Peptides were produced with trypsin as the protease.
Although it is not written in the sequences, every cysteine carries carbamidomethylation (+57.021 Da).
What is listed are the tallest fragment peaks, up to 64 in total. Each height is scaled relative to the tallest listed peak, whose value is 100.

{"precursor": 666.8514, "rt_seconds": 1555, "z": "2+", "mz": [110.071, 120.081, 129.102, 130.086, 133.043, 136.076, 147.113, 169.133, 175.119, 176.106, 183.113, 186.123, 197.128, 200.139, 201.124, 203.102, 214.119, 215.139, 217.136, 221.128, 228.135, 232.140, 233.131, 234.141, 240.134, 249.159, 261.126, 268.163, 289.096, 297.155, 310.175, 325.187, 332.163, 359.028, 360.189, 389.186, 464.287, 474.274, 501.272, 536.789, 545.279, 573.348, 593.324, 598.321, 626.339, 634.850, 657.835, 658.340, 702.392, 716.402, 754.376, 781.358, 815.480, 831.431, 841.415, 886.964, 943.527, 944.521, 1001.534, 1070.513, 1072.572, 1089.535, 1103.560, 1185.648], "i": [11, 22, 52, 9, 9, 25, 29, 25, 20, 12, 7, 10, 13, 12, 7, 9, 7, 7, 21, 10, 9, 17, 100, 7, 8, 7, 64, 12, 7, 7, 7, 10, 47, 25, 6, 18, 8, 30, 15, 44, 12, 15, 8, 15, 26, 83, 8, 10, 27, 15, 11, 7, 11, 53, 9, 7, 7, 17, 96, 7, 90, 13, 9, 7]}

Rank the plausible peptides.
M[Oxidation]LAGLEEVNKGR [almost certain]

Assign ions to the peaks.
233.131	a2
1001.534	y9
1072.572	y10
634.850	p-CH4SO^2
261.126	b2
831.431	y7
332.163	b3
536.789	y10^2
474.274	y4
702.392	y6
175.119	y1
389.186	b4
944.521	y8
232.140	y2
573.348	y5
501.272	y9^2
197.128	b2-CH4SO
268.163	b3-CH4SO
186.123	internal KG
658.340	p-NH3^2
325.187	b4-CH4SO
841.415	b8-H2O
593.324	y11^2
214.119	internal VN
1185.648	y11

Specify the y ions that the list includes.
y1, y2, y4, y5, y6, y7, y8, y9, y10 and y11.